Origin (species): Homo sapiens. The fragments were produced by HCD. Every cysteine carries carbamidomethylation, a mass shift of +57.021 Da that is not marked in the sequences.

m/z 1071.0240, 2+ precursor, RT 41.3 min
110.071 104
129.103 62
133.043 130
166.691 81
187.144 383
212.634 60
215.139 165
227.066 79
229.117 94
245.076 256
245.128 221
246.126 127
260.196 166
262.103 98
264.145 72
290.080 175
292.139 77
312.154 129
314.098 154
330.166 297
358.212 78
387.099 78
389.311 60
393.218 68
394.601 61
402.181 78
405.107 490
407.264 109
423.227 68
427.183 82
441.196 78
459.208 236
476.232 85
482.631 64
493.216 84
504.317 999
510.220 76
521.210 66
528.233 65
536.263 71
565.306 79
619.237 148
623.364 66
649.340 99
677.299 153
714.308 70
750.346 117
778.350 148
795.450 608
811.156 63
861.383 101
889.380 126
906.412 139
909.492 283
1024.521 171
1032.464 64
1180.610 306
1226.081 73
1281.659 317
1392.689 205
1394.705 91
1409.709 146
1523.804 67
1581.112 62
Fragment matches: y2+ (260.196), y3+ (407.264), y4+ (504.317), y7+ (795.450), y8+ (909.492), y9+ (1024.521), y11+ (1180.610), y12+ (1281.659), y13+ (1409.709), b2+ (215.139), b3+ (330.166), b4+ (459.208), b5+ (619.237), y1-H2O+ (129.103), y13-NH3+ (1392.689), b3-H2O+ (312.154), b4-H2O+ (441.196), b6-H2O+ (714.308), a2+ (187.144), internal-LD (229.117), internal-DQ(deam) (245.076), internal-PF (245.128), internal-Q(deam)C (290.080), internal-PGH (292.139), internal-PFI (358.212), internal-CIQ (402.181), internal-DQ(deam)C (405.107), internal-PGHPF (536.263), internal-PGHPFI (649.340), H immonium (110.071), C(cam) immonium (133.043)
Call: TLDQ(deam)CIQTGVDNPGHPFIK
Match confidence: 99%
Competing matches: none
PTMs: deamidation on Q4
Theoretical neutral mass: 2140.0259 Da
Share of listed intensity explained: 70%
Bonds covered: 13 of 18